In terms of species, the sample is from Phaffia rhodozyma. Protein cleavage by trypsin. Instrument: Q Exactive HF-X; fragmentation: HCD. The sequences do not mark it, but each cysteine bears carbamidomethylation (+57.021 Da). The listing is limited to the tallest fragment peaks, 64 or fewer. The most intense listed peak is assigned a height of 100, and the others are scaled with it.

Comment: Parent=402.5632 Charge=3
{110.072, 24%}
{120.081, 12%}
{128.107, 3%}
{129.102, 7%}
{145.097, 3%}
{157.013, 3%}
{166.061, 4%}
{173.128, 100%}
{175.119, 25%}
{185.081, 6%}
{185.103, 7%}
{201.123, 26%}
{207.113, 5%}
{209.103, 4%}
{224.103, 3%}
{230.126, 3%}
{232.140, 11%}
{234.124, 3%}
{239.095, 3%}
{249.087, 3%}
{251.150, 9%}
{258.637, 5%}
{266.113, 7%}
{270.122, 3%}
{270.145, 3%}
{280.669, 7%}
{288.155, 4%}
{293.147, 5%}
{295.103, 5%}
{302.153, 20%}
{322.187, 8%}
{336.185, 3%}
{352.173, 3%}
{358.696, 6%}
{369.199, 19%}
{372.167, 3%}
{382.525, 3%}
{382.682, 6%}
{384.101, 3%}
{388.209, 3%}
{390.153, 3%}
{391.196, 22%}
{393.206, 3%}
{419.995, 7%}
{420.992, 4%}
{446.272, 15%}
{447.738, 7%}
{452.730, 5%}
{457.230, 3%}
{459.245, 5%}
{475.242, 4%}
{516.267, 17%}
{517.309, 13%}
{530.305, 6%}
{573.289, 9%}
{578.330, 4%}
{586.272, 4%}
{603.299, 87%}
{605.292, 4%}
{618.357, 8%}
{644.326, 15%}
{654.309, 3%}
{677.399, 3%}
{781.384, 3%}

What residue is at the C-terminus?
Arginine, symbol R.

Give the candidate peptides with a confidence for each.
IHHSLTAGTLR (confident, 99%)

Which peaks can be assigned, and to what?
110.072 Imm-H
175.119 y1
251.150 b2
336.185 b6-H2O(2+)
388.209 b3
446.272 y4
457.230 b4-H2O
475.242 b4
517.309 y5
618.357 y6